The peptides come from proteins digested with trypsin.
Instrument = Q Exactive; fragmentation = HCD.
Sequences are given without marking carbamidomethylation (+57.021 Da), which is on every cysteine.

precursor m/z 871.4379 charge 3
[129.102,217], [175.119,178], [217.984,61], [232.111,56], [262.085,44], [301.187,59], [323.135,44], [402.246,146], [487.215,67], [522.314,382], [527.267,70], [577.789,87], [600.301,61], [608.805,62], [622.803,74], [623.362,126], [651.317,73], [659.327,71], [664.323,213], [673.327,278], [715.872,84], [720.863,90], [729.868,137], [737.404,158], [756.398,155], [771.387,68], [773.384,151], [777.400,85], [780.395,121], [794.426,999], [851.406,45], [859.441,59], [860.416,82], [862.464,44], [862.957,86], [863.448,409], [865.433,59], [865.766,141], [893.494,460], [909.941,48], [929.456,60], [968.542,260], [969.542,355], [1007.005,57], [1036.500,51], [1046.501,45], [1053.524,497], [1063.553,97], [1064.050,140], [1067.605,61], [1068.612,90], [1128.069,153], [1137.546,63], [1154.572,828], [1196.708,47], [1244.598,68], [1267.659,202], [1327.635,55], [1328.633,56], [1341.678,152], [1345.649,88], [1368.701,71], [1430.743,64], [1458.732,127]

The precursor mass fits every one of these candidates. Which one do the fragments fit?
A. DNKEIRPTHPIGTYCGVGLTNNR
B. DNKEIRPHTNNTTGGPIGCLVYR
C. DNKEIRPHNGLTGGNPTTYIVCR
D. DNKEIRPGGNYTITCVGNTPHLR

Option D, DNKEIRPGGNYTITCVGNTPHLR. Ion types: b and y; matched: 7 for A, 7 for B, 7 for C and 27 for D.

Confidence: high, 99%
Ion assignments:
175.12  y1
522.31  y4
623.36  y5
737.40  y6
794.43  y7
893.49  y8
1053.52  y9
527.27  y9 2+
1154.57  y10
577.79  y10 2+
1267.66  y11
1368.70  y12
1007.01  y18 2+
1063.55  y19 2+
1128.07  y20 2+
487.22  b4
600.30  b5
756.40  b6
1244.60  b11
622.80  b11 2+
1345.65  b12
673.33  b12 2+
1458.73  b13
729.87  b13 2+
780.40  b14 2+
860.42  b15 2+
909.94  b16 2+
777.40  y7-NH3
1036.50  y9-NH3
1137.55  y10-NH3
1327.64  b12-H2O
664.32  b12-H2O 2+
720.86  b13-H2O 2+
771.39  b14-H2O 2+
851.41  b15-H2O 2+
929.46  b17-H2O 2+
1430.74  a13
865.43  p-H2O 3+
865.77  p-NH3 3+
262.09  TC internal
1064.05  y19 2+ isotope
1328.63  b12-H2O isotope
Probable second peptide in the scan: VEGEMKVPDVDIKGPK [z=2] - y3 301.19, b7 773.38, y9 968.54, y10 1067.61